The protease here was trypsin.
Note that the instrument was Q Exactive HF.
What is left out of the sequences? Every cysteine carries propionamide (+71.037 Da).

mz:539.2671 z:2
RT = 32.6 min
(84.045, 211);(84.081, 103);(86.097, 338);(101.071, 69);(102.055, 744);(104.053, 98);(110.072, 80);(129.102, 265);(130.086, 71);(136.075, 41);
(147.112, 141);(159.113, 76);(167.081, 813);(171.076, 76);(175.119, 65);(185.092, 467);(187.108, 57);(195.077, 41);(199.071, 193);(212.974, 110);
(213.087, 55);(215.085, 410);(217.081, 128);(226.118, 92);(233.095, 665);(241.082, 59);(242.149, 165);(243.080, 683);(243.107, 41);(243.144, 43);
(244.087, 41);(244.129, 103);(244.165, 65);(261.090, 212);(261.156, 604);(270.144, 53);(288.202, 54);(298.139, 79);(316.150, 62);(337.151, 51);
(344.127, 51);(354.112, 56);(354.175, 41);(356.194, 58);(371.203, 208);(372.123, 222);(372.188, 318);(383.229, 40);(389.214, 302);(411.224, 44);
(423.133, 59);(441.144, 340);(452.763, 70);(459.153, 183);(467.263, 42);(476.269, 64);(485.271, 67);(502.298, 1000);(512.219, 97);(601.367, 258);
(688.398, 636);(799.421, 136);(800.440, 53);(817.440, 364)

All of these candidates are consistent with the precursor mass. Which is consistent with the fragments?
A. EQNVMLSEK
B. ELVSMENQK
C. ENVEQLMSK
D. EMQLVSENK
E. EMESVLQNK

Option: E; peptide: EMESVLQNK. Count the b and y ions that match: 2 for A, 2 for B, 1 for C, 4 for D and 8 for E.

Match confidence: 99%
Fragment matches:
84.045 → Imm-E-18
84.081 → Imm-K-17
86.097 → Imm-L/I
101.071 → Imm-Q
102.055 → a1
104.053 → Imm-M
129.102 → y1-18
130.086 → y1-17
147.112 → y1
159.113 → int(SV-28)
187.108 → int(SV)
199.071 → int(ES-18)
217.081 → int(ES)
233.095 → a2
242.149 → int(LQ)
243.080 → b2-18
243.107 → int(QN)
243.144 → y2-18
244.129 → y2-17
261.090 → b2
261.156 → y2
298.139 → int(ESV-18)
316.150 → int(ESV)
356.194 → int(LQN)
371.203 → y3-18
372.123 → b3-18
372.188 → y3-17
389.214 → y3
459.153 → b4-18
485.271 → y4-17
502.298 → y4
601.367 → y5
688.398 → y6
817.440 → y7